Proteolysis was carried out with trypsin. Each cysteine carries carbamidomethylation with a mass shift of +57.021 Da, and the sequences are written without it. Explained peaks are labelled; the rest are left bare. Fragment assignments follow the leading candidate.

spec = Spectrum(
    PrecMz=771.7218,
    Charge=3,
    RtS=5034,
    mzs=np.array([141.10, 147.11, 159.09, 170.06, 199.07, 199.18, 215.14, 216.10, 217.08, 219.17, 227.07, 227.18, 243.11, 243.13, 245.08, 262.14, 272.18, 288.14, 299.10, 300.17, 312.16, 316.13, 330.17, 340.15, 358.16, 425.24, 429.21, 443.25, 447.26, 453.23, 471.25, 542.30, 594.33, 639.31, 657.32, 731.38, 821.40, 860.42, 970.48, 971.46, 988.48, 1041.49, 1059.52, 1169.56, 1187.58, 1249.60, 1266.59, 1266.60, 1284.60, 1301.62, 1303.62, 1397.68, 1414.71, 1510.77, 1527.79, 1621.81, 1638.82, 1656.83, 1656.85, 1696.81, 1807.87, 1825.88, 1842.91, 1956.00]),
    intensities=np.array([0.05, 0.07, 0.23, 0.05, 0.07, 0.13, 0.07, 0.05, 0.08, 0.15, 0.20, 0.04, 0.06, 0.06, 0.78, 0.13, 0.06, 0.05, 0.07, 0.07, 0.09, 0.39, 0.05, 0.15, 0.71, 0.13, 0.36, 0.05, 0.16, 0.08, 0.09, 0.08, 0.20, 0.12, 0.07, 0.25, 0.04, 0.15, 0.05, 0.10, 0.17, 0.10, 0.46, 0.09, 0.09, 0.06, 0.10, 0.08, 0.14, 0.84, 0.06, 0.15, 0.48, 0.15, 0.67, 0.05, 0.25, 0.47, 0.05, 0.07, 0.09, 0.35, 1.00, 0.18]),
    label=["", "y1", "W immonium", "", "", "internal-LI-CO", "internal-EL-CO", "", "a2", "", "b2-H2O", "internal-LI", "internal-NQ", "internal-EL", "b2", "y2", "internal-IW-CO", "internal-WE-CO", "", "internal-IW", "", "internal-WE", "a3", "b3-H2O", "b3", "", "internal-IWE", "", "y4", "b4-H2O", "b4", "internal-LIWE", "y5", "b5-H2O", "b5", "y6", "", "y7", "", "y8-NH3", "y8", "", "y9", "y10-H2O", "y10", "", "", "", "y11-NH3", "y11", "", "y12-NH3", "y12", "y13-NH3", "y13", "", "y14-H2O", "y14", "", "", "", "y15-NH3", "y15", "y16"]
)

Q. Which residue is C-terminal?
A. Lysine (K).

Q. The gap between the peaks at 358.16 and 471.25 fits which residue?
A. Gap: 113.09 | Match: leucine or isoleucine (L/I) | Residue mass: 113.08

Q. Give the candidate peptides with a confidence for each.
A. EDLIWELLNQAQEHFGKDK (prob. 0.99)